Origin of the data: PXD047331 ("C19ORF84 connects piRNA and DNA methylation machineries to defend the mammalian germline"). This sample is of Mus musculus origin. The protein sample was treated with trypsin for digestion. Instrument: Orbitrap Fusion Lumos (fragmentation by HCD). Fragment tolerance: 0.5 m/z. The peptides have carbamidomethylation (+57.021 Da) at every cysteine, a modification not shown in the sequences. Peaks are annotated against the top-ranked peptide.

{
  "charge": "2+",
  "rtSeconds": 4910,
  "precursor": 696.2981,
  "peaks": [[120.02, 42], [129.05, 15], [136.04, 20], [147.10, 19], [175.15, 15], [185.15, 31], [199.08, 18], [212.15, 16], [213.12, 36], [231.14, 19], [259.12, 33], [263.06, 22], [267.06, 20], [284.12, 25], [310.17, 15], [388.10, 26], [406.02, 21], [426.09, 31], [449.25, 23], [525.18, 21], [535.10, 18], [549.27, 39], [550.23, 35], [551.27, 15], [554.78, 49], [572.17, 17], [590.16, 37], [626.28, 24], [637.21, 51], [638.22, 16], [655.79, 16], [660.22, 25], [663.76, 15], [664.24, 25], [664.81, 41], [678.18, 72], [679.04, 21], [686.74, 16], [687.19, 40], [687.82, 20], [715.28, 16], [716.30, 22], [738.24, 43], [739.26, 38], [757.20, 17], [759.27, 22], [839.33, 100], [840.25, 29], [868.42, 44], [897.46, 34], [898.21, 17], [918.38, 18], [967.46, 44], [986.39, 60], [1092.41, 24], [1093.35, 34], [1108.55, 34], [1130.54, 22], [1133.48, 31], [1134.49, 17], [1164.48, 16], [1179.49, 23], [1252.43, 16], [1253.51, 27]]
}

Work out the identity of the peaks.
y1 = 175.15, y5 = 550.23, y6 = 637.21, y7 = 738.24, y8 = 839.33, y9 = 986.39, y10 = 1133.48, b2 = 259.12, b3 = 406.02, b3-H2O = 388.10, b4-H2O = 535.10, a2 = 231.14, a4 = 525.18, a5 = 626.28, prec-H2O(2+) = 687.19, F immonium = 120.02, y5+i = 551.27, y6+i = 638.22, y8+i = 840.25, y10+i = 1134.49

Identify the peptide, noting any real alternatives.
EEFFTTSSCAGR, probability 99%

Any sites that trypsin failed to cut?
It has none.

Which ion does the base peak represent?
The identity of the m/z 839.33 peak is y8: the last 8 residues (TTSSCAGR), charge 1+.

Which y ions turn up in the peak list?
y1, y5, y6, y7, y8, y9 and y10.

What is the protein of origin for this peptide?
tRNA wybutosine-synthesizing protein 3 homolog (Tyw3, Q8BSA9), residues 41 to 52.